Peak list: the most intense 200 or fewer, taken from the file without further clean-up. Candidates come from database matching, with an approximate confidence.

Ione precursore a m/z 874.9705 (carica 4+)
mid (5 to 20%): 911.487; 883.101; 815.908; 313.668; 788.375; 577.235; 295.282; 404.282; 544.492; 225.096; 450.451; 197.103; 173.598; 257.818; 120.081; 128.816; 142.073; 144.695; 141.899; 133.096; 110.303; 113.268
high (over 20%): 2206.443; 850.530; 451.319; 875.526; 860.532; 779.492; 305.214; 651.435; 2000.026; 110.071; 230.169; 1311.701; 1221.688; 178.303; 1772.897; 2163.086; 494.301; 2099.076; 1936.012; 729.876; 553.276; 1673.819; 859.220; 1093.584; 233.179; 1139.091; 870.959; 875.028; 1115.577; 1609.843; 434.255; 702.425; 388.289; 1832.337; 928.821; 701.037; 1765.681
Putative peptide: (tmtpro)-EENK(tmtpro)SDM(ox)NTVLNYIFSHAQVTK(tmtpro) - 99%
Mods: a TMTpro tag on the N-terminus, a TMTpro tag on K4, oxidation on M7 and a TMTpro tag on K22
Formula: C135[13C]21H249N33[15N]6O48S
Error: +1.1 ppm
Explained intensity: 48%
From protein: Acetyl-CoA carboxylase 1 (Acaca, Q5SWU9)
Position in protein: 1014-1035
Organism: Mus musculus
Observed mass: 3495.853 Da
Residues the ladder does not order: E2-D6, N8-T9, L11-N12, F15-S16, V20-T21
What each peak is: y5 850.530, y1 451.319, y4 779.492, cleaved tag 305.214, y3 651.435, b12 2000.026, imm. H 110.071, b6 1311.701, y8 1221.688, b10 1772.897, b13 2163.086, y6^2 494.301, b13-CH4SO 2099.076, b12-CH4SO 1936.012, b7^2 729.876, b9 1673.819, y16^2 1093.584, b1 434.255, SH internal 225.096, SH-CO internal 197.103, imm. F 120.081

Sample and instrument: The sample was taken from Mus musculus. Sample details: strain: C57BL/6J; genotype: wild type; mixed in run: ages 6, 15, 24 and 30 months. The proteins had been digested by trypsin. The instrument was Orbitrap Fusion Lumos.